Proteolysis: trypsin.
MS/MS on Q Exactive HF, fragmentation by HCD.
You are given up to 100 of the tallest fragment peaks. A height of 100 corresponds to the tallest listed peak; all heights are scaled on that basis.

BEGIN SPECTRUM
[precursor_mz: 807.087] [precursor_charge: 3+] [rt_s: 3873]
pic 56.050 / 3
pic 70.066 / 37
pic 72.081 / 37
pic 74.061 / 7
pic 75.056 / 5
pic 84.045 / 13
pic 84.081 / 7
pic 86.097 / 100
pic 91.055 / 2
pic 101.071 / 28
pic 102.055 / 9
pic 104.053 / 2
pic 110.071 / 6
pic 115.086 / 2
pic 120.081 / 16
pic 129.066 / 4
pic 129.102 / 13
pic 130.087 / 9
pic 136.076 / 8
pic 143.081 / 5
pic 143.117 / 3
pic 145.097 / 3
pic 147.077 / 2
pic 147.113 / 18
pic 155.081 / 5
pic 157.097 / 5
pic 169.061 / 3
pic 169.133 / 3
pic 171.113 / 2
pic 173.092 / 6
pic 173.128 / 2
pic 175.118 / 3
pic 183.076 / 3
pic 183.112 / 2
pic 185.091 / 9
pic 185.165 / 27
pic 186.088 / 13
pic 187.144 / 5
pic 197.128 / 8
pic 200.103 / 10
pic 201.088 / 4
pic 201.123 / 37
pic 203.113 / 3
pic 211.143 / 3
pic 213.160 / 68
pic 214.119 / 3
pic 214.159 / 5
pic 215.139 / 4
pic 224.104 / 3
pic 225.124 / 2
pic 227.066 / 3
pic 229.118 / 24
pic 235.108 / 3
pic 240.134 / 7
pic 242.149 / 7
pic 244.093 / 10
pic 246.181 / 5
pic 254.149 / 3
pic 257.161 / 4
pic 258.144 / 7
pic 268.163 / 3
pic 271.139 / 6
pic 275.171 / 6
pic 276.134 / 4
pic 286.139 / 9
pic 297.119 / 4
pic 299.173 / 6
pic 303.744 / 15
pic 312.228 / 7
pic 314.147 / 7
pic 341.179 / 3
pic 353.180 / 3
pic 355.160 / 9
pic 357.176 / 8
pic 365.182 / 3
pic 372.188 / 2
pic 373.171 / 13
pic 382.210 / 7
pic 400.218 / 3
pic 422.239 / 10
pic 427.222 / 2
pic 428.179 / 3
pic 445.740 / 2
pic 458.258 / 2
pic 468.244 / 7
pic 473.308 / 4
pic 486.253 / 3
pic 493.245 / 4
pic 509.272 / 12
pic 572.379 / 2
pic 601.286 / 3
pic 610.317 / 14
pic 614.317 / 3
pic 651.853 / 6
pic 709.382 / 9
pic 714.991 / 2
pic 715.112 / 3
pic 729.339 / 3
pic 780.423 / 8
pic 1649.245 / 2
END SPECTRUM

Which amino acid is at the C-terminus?
K, lysine.

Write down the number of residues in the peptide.
23 amino acid residues.

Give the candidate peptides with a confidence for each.
DLGSLDQIQGQLTAAQAVTSFQK [99%]

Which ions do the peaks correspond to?
147.113 -> y1; 74.061 -> y1(2+); 275.171 -> y2; 422.239 -> y3; 509.272 -> y4; 610.317 -> y5; 709.382 -> y6; 780.423 -> y7; 229.118 -> b2; 286.139 -> b3; 373.171 -> b4; 486.253 -> b5; 601.286 -> b6; 729.339 -> b7; 129.102 -> y1-H2O; 130.087 -> y1-NH3; 257.161 -> y2-H2O; 445.740 -> y8-H2O(2+); 355.160 -> b4-H2O; 468.244 -> b5-H2O; 201.123 -> a2; 258.144 -> a3; 458.258 -> a5; 115.086 -> int AA-CO; 143.081 -> int AA; 143.117 -> int LG-CO; 145.097 -> int TA-CO; 155.081 -> int TA-H2O; 171.113 -> int LG; 173.092 -> int TA; 186.088 -> int QG; 187.144 -> int LT-CO; 197.128 -> int LT-H2O; 200.103 -> int AQ; 215.139 -> int LT; 235.108 -> int SF; 242.149 -> int QI; 244.093 -> int DQ; 271.139 -> int AAQ; 276.134 -> int FQ; 299.173 -> int IQG; 314.147 -> int QGQ; 357.176 -> int LDQ; 372.188 -> int TAAQ; 400.218 -> int GQLT; 72.081 -> immonium V; 84.045 -> immonium Q-NH3; 84.081 -> immonium K-NH3; 86.097 -> immonium L/I; 101.071 -> immonium Q; 120.081 -> immonium F

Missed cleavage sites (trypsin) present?
No.

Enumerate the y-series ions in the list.
y1, y2, y3, y4, y5, y6 and y7.

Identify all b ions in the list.
b2, b3, b4, b5, b6 and b7.

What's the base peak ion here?
m/z 86.097 is due to immonium L/I, that is, the immonium ion of leucine or isoleucine.